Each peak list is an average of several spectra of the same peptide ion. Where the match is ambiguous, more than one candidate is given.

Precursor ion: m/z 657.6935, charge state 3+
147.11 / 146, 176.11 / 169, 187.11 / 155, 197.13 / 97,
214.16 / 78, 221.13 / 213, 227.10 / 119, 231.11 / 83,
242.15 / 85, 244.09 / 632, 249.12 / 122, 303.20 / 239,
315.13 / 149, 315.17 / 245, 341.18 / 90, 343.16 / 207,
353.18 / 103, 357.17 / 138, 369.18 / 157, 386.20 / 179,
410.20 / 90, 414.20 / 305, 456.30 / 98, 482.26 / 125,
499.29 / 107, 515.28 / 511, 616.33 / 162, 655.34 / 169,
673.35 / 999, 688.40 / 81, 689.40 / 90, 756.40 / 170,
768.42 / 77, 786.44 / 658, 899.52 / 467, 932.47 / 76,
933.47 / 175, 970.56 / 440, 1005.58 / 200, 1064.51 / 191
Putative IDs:
1. GLFANRGADVALIGTPDGVK - 0.90
PTMs: none
Chemical formula: C87H143N25O27
Calculated monoisotopic mass: 1970.0585 Da
Cleavages seen: 8 of 19
Protein match: Ribose-5-phosphate isomerase A (rpiA, P0A7Z0)
Location: 196-215
Taxon: Escherichia coli
Order taken from the database: G1-V10, P16-D17, G18-V19
Ions assigned: y1 147.11, y3 303.20, y5 515.28, y6 616.33, y7 673.35, y8 786.44, y9 899.52, y10 970.56, y7-H2O 655.34, y8-H2O 768.42, internal-GAD 244.09, internal-GADV 343.16, internal-ADVA 357.17, internal-PDGV 369.18

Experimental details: The sample was sourced from Escherichia coli. Dissociation method: HCD.